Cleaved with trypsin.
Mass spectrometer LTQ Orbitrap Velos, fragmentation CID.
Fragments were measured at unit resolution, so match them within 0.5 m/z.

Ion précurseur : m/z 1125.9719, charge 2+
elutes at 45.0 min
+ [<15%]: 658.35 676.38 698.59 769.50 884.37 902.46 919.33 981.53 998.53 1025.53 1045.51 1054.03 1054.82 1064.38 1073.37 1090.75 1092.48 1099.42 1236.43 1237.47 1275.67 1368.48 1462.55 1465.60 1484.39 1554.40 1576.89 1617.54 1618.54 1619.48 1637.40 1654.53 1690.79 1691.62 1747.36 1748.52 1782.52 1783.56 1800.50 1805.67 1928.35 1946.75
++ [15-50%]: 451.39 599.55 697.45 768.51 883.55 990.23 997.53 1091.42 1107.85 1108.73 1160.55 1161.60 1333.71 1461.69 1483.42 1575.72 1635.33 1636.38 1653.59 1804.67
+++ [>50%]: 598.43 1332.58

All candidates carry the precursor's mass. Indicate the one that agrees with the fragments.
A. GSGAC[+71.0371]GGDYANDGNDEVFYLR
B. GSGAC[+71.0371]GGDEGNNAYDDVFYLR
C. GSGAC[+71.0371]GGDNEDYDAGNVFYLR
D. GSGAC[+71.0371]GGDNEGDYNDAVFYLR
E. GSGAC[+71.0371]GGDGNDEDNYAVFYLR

D, GSGAC[+71.0371]GGDNEGDYNDAVFYLR. A count of matched b and y ions gives 15 for A, 18 for B, 19 for C, 26 for D and 20 for E.

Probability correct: 85%
Fragment assignments: y4+ at 598.43, y11+ at 1332.58, y9+ at 1160.55, y6+ at 768.51, y13+ at 1575.72, y5+ at 697.45, b17+ at 1653.59, y17++ at 990.23, b15+ at 1483.42, y3+ at 451.39, y8+ at 997.53, y7+ at 883.55, y11+ isotope at 1333.71, b12+ at 1091.42, y16+ at 1804.67, y9+ isotope at 1161.60, y12+ at 1461.69, y4+ isotope at 599.55, y13+ isotope at 1576.89, y16+ isotope at 1805.67, b17+ isotope at 1654.53, y19++ at 1054.03, y6+ isotope at 769.50, y7+ isotope at 884.37, b15+ isotope at 1484.39, y10+ at 1275.67, b10+ at 919.33, b8+ at 676.38, y14+ at 1690.79, y18++ at 1025.53, y12+ isotope at 1462.55, b19-NH3+ at 1946.75, y8+ isotope at 998.53, b12+ isotope at 1092.48, y14+ isotope at 1691.62, y5+ isotope at 698.59, b15-H2O+ at 1465.60, b14+ at 1368.48, b13-H2O+ at 1236.43, b12-H2O+ at 1073.37